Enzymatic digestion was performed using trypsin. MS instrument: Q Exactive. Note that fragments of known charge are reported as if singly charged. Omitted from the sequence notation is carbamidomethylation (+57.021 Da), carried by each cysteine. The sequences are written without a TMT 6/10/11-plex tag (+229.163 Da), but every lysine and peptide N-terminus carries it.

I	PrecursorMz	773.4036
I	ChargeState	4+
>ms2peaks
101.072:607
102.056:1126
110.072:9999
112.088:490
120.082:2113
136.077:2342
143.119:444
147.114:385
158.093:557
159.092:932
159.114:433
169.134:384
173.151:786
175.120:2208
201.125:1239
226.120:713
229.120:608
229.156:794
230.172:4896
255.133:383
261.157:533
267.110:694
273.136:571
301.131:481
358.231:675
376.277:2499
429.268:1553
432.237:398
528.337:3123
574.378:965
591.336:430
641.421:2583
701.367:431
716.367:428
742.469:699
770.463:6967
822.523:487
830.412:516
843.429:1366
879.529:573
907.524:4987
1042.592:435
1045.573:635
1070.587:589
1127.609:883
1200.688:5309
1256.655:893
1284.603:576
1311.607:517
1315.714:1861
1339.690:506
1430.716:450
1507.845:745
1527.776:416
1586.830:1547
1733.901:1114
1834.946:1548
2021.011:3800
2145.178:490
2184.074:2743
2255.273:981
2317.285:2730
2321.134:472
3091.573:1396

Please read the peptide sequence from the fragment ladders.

The precursor ion at m/z 773.4036 carries charge 4+, so its neutral mass is 3089.585 Da.

y series, reading in from the C-terminus, initial value water plus a proton (19.018):
y1 175.120: +156.102 = R
y3 432.237: +257.117 = possibly A + W, or E + Q (order not shown)
y(n) 843.429: +411.192 = a gap, left open
y(n) 1200.688: +357.259 = K(+229.16)
y(n) 1315.714: +115.026 = D
y(n) 1586.830: +271.116 = possibly D + R (order not shown)
y(n) 1733.901: +147.071 = F
y(n) 1834.946: +101.045 = T
y(n) 2021.011: +186.065 = possibly W, or A + D, or E + G (order not shown)
y(n) 2184.074: +163.063 = Y
y(n) 2321.134: +137.060 = H
From: last y ion; to: whole peptide (MH+); difference: 769.46 = a gap, left open

b series, read from the N-terminus, starting from a proton (1.007):
b1 358.231: +357.224 = Q with the terminal +229.16
b2 429.268: +71.037 = A
b3 528.337: +99.069 = V
b4 641.421: +113.084 = L/I
b5 770.463: +129.042 = E
b6 907.524: +137.061 = H
b7 1070.587: +163.063 = Y
b8 1127.609: +57.022 = G
b9 1256.655: +129.046 = E

Together the steps give QAVLEHYGETF[271.116 Da]DK[411.192 Da][257.117 Da]R, with each open stretch written as its mass. L = Leu or Ile.

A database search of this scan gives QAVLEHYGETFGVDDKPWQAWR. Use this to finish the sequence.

271.116 = GVD (calculated 271.117)
411.192 = PWQ (calculated 411.191)
257.117 = AW (calculated 257.116)
The peptide's calculated mass is 3089.576 Da.

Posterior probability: 0.99
Peak assignments:
- y1, 175.120
- y3, 432.237
- y6, 843.429
- y7, 1200.688
- y8, 1315.714
- y11, 1586.830
- y12, 1733.901
- y13, 1834.946
- y15, 2021.011
- y16, 2184.074
- y17, 2321.134
- b1, 358.231
- b2, 429.268
- b3, 528.337
- b4, 641.421
- b5, 770.463
- b6, 907.524
- b7, 1070.587
- b8, 1127.609
- b9, 1256.655
- y1-NH3, 158.093
- b10-H2O, 1339.690
- a5, 742.469
- a6, 879.529
- a7, 1042.592
- int(EH), 267.110
- int(HY-CO), 273.136
- int(HY), 301.131
- Q immonium, 101.072
- E immonium, 102.056
- H immonium, 110.072
- R-NH3 immonium, 112.088
- F immonium, 120.082
- Y immonium, 136.077
- W immonium, 159.092
- intact tag, 230.172